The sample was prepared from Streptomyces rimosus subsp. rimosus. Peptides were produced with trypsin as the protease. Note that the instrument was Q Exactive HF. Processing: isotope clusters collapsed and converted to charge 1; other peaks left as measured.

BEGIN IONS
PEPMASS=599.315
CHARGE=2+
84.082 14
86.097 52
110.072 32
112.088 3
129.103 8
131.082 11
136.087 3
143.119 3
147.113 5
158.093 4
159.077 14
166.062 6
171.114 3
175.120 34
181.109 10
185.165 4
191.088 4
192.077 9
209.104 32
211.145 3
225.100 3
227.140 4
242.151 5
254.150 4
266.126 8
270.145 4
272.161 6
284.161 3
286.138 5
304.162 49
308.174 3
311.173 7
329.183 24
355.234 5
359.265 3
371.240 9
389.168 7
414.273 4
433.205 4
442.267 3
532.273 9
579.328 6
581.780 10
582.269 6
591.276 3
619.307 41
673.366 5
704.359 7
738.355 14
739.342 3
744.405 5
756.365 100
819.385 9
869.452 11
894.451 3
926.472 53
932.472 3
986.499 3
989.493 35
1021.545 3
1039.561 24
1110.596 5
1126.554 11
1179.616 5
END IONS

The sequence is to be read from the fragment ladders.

The precursor sits at m/z 599.315 with charge 2+, so the neutral mass is 1196.615 Da.

The y series goes from the C-terminus, and its starting value is water plus a proton (19.018):
y1 175.120: +156.102 = R
y2 304.162: +129.042 = E
y3 433.205: +129.043 = E
y4 532.273: +99.068 = V
y5 619.307: +87.034 = S
y6 756.365: +137.058 = H
y7 869.452: +113.087 = L/I
y8 926.472: +57.020 = G
y9 1039.561: +113.089 = L/I
y10 1110.596: +71.035 = A
The last y ion falls 87.03 short of MH+, which corresponds to S

b-ion series, N-terminus onward, starting at 1.007 (a proton):
b2 159.077: +158.070 = possibly A + S, or G + T
b3 272.161: +113.084 = L/I
b4 329.183: +57.022 = G
b5 442.267: +113.084 = L/I
b6 579.328: +137.061 = H

Match = SALGIHSVEER, mass (calc.) = 1196.615 Da. The ladders do not distinguish L from I.

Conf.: secure, 99%
Peak identities: imm. L/I (86.097), imm. H (110.072), imm. R-NH3 (112.088), a2 (131.082), int LG-CO (143.119), y1-NH3 (158.093), b2 (159.077), int LG (171.114), y1 (175.120), int HS (225.100), int ALG (242.151), b3-H2O (254.150), b3 (272.161), y2 (304.162), int GIH (308.174), b4-H2O (311.173), b4 (329.183), int ALGI (355.234), a5 (414.273), y3 (433.205), b5 (442.267), y4 (532.273), b6 (579.328), y5 (619.307), y6-H2O (738.355), y6-NH3 (739.342), y6 (756.365), y7 (869.452), y8 (926.472), y9-H2O (1021.545), y9 (1039.561), y10 (1110.596)